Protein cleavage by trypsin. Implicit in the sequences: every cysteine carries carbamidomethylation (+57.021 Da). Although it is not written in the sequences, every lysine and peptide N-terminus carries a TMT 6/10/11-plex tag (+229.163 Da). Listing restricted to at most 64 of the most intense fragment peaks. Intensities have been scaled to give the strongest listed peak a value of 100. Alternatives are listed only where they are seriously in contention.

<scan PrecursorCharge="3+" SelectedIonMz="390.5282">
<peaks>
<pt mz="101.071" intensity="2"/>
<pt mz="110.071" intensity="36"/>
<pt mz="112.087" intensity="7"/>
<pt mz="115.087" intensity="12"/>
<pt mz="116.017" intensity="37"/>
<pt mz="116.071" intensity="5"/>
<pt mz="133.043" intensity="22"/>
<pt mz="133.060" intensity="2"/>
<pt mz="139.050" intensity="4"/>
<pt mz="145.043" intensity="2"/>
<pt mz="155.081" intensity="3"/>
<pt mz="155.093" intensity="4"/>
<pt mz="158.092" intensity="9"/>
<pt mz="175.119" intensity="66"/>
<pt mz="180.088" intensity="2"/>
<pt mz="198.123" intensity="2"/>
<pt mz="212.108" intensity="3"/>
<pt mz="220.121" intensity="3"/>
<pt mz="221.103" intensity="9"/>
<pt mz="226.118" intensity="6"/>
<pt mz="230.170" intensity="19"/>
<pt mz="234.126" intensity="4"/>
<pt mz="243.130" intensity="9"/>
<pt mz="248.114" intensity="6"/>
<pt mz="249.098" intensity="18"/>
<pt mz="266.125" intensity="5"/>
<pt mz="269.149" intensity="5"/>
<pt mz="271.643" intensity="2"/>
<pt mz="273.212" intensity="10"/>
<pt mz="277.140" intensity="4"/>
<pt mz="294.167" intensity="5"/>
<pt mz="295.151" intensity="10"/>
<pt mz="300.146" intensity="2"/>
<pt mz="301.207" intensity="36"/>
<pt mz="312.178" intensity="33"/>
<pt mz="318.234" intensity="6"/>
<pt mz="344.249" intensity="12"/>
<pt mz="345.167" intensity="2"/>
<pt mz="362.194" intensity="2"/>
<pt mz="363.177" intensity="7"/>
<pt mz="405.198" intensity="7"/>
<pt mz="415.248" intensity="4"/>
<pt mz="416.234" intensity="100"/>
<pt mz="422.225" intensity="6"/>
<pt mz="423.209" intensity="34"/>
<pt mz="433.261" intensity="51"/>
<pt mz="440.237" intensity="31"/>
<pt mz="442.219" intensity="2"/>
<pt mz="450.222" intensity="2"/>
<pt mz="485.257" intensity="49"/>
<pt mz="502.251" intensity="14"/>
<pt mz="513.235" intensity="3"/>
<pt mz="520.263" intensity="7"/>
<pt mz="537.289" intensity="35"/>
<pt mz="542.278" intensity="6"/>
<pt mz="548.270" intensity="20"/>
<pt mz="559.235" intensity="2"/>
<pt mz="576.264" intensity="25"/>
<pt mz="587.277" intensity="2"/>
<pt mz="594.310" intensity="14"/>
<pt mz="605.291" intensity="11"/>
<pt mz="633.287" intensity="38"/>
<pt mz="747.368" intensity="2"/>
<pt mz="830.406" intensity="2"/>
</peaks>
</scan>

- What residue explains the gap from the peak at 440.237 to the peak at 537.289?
  The separation is 97.052, consistent with proline (P) at residue mass 97.053.

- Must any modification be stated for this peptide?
  The answer is no.

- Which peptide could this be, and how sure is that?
  ADCGPQHR, confident

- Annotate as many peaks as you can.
  101.071 -> imm. Q, 110.071 -> imm. H, 112.087 -> imm. R-NH3, 133.043 -> imm. C(cam), 155.081 -> internal-GP, 158.092 -> y1-NH3, 175.119 -> y1, 198.123 -> internal-PQ-CO, 212.108 -> y3-NH3++, 226.118 -> internal-PQ, 230.170 -> cleaved tag, 266.125 -> internal-QH, 269.149 -> y4++, 273.212 -> a1, 294.167 -> y2-H2O, 295.151 -> y2-NH3, 301.207 -> b1, 312.178 -> y2, 363.177 -> internal-PQH, 416.234 -> b2, 422.225 -> y3-H2O, 423.209 -> y3-NH3, 440.237 -> y3, 520.263 -> y4-NH3, 537.289 -> y4, 548.270 -> a3, 576.264 -> b3, 594.310 -> y5, 605.291 -> a4, 633.287 -> b4

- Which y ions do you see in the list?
  y1, y2, y3, y4 and y5.

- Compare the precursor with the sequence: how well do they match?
  Referenced to the computed m/z of 390.5276, the error is +1.5 ppm.

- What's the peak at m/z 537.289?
  The peak at m/z 537.289 belongs to y4, i.e. the last 4 residues (PQHR), charge 1+.

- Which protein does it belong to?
  Non-receptor tyrosine-protein kinase TYK2 (TYK2, P29597), residues 934 to 941.